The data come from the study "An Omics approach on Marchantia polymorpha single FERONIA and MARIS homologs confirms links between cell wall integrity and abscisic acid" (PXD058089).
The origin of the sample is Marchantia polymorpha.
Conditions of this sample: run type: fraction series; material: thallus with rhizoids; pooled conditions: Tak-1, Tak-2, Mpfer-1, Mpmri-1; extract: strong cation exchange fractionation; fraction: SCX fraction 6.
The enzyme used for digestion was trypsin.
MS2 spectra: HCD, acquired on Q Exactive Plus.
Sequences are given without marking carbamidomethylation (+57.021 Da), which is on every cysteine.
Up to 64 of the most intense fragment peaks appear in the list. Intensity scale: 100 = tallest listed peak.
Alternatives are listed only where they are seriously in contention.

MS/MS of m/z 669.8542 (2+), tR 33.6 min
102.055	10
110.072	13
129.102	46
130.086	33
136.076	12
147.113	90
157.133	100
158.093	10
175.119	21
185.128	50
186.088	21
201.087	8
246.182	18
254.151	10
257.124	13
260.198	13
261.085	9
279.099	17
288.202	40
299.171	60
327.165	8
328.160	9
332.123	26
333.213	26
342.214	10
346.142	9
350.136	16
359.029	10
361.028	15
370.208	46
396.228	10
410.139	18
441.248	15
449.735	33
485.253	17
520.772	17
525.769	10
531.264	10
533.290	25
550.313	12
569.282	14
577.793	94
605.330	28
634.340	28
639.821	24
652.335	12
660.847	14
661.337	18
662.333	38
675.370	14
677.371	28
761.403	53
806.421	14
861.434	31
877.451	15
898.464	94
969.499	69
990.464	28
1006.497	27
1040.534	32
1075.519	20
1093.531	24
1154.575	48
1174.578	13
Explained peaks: y1 (147.113) | y2 (246.182) | y3 (333.213) | y5 (533.290) | y6 (662.333) | y7 (761.403) | y8 (898.464) | y8^2 (449.735) | y9 (969.499) | y9^2 (485.253) | y10 (1040.534) | y10^2 (520.772) | y11 (1154.575) | y11^2 (577.793) | y12^2 (634.340) | b2 (185.128) | b3 (299.171) | b4 (370.208) | b5 (441.248) | b7 (677.371) | b8 (806.421) | b9 (877.451) | b10 (1006.497) | b11 (1093.531) | y1-18 (129.102) | y1-17 (130.086) | y11-17^2 (569.282) | b11-18 (1075.519) | b12-18 (1174.578) | a2 (157.133) | a4 (342.214) | parent-18^2 (660.847) | parent-17^2 (661.337) | int. NA-28 (158.093) | int. NA (186.088) | int. EA (201.087) | int. NAA (257.124) | imm(E) (102.055) | imm(H) (110.072)
Matches: {"AINAAHVEAESVK": "99%"}
Precursor mass error: -0.1 ppm
Backbone bonds with an ion: 12 of 12
Source protein: ATP-dependent 6-phosphofructokinase (PFK, A0A176W1R0)
Species: Marchantia polymorpha
Residues whose order the peaks leave open: none